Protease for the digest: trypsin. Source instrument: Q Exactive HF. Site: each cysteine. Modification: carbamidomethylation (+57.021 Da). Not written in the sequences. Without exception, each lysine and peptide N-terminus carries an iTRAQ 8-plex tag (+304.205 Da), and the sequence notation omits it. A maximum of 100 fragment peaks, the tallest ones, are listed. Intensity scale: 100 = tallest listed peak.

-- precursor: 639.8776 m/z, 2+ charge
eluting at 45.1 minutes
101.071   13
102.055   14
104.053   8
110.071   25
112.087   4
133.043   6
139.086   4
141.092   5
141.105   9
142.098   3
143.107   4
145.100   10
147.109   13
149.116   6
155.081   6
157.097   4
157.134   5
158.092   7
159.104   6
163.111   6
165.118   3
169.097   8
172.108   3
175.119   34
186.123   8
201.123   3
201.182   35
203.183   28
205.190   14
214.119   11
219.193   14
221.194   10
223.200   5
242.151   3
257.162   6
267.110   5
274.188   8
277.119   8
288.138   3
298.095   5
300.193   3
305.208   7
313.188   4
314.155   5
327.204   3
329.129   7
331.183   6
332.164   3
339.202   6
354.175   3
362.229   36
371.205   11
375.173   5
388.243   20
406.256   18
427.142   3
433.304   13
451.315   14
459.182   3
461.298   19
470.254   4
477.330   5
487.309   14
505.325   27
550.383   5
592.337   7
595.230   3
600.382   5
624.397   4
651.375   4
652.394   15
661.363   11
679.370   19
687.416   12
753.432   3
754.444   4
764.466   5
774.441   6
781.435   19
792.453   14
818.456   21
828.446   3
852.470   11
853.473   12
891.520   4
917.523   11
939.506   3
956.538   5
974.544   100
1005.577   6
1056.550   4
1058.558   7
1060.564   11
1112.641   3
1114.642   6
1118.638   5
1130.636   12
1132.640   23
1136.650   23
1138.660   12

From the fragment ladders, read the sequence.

The neutral mass is 1277.741 Da for the 2+ precursor at m/z 639.8776.

In the y series, reading runs from the C-terminus and begins at water plus a proton (19.018):
y1 175.119: +156.101 = R
y2 274.188: +99.069 = V
y ion 600.382: +326.194 = a gap, not read here
y ion 687.416: +87.034 = S
y ion 818.456: +131.040 = M
y ion 917.523: +99.067 = V
Delta (MH+ - last y): 361.22 = G with the terminal +304.21

From the N-terminus, the b series, with one proton (1.007) as its origin:
b1 362.229: +361.222 = G with the terminal +304.21
b2 461.298: +99.069 = V
b3 592.337: +131.039 = M
b4 679.370: +87.033 = S
b5 792.453: +113.083 = L/I
b6 891.520: +99.067 = V
b7 1005.577: +114.057 = N
Final b -> MH+ less water: 255.16 = a gap that could be R + V

Result: GVMSLVNVR, 1277.743 Da (calculated). Note that the steps do not separate L from I.

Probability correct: 0.99
Annotated peaks: 362.23 -> b_1 | 175.12 -> y_1 | 818.46 -> y_7 | 679.37 -> b_4 | 461.30 -> b_2 | 792.45 -> b_5 | 433.30 -> a_2 | 687.42 -> y_6 | 371.21 -> y_3-NH3 | 917.52 -> y_8 | 661.36 -> b_4-H2O | 104.05 -> M immonium | 274.19 -> y_2 | 592.34 -> b_3 | 158.09 -> y_1-NH3 | 774.44 -> b_5-H2O | 257.16 -> y_2-NH3 | 1005.58 -> b_7 | 764.47 -> a_5 | 314.16 -> internal MSL-H2O | 600.38 -> y_5 | 651.38 -> a_4 | 112.09 -> R-NH3 immonium | 891.52 -> b_6 | 313.19 -> internal VNV | 300.19 -> internal SLV | 332.16 -> internal MSL | 327.20 -> internal LVN